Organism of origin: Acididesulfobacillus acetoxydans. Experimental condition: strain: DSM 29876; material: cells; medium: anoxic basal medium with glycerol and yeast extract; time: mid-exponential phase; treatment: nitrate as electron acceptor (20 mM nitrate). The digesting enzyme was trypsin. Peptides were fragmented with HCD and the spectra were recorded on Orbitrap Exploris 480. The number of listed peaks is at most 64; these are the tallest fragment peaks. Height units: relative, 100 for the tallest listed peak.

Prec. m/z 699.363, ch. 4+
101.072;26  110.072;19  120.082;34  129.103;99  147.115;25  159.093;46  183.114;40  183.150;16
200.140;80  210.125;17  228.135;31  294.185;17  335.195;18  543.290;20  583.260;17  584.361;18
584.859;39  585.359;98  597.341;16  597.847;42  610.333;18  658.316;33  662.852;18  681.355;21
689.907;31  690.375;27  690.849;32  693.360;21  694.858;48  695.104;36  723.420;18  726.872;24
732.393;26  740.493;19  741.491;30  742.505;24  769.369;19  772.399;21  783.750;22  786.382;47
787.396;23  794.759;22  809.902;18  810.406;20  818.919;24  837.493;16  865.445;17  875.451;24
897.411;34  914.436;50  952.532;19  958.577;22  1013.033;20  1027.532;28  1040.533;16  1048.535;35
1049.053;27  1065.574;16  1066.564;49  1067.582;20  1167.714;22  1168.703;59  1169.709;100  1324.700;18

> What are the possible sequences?
QVADWVASEIKQDPSLLQQDAHTSK
Confidence in the match: 99%

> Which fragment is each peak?
147.115 [y1] | 335.195 [y3] | 543.290 [y5] | 658.316 [y6] | 786.382 [y7] | 914.436 [y8] | 1027.532 [y9] | 1324.700 [y12] | 662.852 [y12^2+] | 1013.033 [y18^2+] | 1048.535 [y19^2+] | 732.393 [y20^3+] | 228.135 [b2] | 129.103 [y1-18] | 159.093 [y3-18^2+] | 769.369 [y7-17] | 897.411 [y8-17] | 210.125 [b2-18] | 583.260 [b5-17] | 726.872 [b13-18^2+] | 818.919 [b15-18^2+] | 875.451 [b16-18^2+] | 101.072 [a1] | 200.140 [a2] | 694.858 [parent-18^4+] | 695.104 [parent-17^4+] | 110.072 [immonium H]

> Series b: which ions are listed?
b2.

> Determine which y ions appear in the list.
y1, y3, y5, y6, y7, y8, y9, y12, y18, y19 and y20.

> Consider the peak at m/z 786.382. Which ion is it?
m/z 786.382 is due to y7, that is, the last 7 residues (QDAHTSK), charge 1+.